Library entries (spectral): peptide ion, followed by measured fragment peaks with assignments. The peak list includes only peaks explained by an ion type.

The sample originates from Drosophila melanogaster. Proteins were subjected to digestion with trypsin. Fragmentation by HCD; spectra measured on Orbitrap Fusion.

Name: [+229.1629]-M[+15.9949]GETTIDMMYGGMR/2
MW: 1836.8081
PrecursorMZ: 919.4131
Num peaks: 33
136.076 6 imm Y
158.092 6 y1-17
175.119 19 y1
230.170 49 whole tag
278.113 4 int(YGG)
289.133 5 y2-17
346.154 4 y3-17
363.181 3 y3
370.229 5 b2-64
377.205 3 b1
403.176 10 y4-17
420.202 7 y4
499.271 16 b3-64
566.239 8 y5-17
583.265 6 y5
600.319 7 b4-64
701.367 13 b5-64
714.306 5 y6
765.365 3 b5
814.451 6 b6-64
845.347 81 y7
887.412 100 prec-64(2+)
929.478 46 b7-64
943.347 3 y8-17
960.374 10 y8
993.476 7 b7
1060.518 15 b8-64
1073.458 10 y9
1174.505 12 y10
1191.558 10 b9-64
1275.552 12 y11
1404.597 3 y12
1461.616 19 y13
Confidence: confident